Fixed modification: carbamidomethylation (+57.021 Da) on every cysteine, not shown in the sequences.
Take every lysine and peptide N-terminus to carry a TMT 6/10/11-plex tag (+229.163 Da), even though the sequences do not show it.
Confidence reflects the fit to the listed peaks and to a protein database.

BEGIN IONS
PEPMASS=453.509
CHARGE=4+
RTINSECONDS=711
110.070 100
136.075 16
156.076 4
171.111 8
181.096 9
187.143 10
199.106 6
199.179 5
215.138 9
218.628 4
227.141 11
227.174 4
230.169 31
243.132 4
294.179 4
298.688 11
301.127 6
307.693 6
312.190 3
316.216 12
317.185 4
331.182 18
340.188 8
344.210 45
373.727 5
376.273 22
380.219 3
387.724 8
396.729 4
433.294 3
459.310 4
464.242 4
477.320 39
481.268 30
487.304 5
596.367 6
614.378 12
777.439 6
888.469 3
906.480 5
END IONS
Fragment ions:
376.273 → y1 +K
477.320 → y2 +T
614.378 → y3 +H
307.693 → y3 2+
777.439 → y4 +Y
906.480 → y5 +E
344.210 → b1 +N
481.268 → b2 +H
340.188 → b4 2+ +PT
396.729 → b5 2+ +L
459.310 → y2-H2O
596.367 → y3-H2O
298.688 → y3-H2O 2+
380.219 → y4-H2O 2+
888.469 → y5-H2O
464.242 → b2-NH3
331.182 → b4-H2O 2+
387.724 → b5-H2O 2+
316.216 → a1
171.111 → int. PT-CO
181.096 → int. PT-H2O
187.143 → int. TL-CO
199.106 → int. PT
199.179 → int. LI-CO
215.138 → int. TL
227.174 → int. LI
243.132 → int. IE
294.179 → int. PTL-H2O
301.127 → int. YH
312.190 → int. PTL
110.070 → H immonium
136.075 → Y immonium
230.169 → tag ion
Call: NHPTLIEYHTK, probability 99%
Monoisotopic mass: 1810.0143 Da
Observed mass: 1810.007 Da
Order taken from the database: P3-T4

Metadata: Digestion protease: trypsin. Fragmentation used: HCD.